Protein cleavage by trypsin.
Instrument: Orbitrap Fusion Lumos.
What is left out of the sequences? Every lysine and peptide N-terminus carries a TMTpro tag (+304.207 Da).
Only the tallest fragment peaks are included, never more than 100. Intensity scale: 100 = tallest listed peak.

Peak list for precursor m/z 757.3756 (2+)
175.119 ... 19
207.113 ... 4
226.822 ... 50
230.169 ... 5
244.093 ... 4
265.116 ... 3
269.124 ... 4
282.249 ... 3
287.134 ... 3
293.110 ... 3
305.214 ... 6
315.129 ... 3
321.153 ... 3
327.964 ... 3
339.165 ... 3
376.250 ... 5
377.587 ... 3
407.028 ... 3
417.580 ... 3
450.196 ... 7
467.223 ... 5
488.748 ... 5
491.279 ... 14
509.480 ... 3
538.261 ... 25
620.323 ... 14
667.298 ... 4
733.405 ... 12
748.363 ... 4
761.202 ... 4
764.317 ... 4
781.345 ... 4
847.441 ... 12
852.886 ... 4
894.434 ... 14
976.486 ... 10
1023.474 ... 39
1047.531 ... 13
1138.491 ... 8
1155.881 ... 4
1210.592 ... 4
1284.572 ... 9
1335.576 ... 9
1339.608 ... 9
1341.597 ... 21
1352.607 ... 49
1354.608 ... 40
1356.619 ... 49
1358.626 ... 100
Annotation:
175.119,y_1
287.134,y_2-NH3
305.214,cleaved tag
315.129,NEA internal
376.250,b_1
450.196,y_3-NH3
467.223,y_3
491.279,b_2
538.261,y_4
620.323,b_3
667.298,y_5
733.405,b_4
748.363,parent-H2O++
764.317,y_6-NH3
781.345,y_6
847.441,b_5
894.434,y_7
976.486,b_6
1023.474,y_8
1047.531,b_7
1138.491,y_9
1210.592,b_8
1339.608,b_9
Proposed sequence: ADQ[Deamidated]INEAYER (very high, 99%)
PTMs: deamidation on Q3
Elemental formula: C58[13C]7H101N15[15N]2O24
Error: -1.0 ppm
Backbone bonds with an ion: 9 of 9
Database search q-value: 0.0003
Measured neutral mass: 1512.737 Da
Order taken from the database: none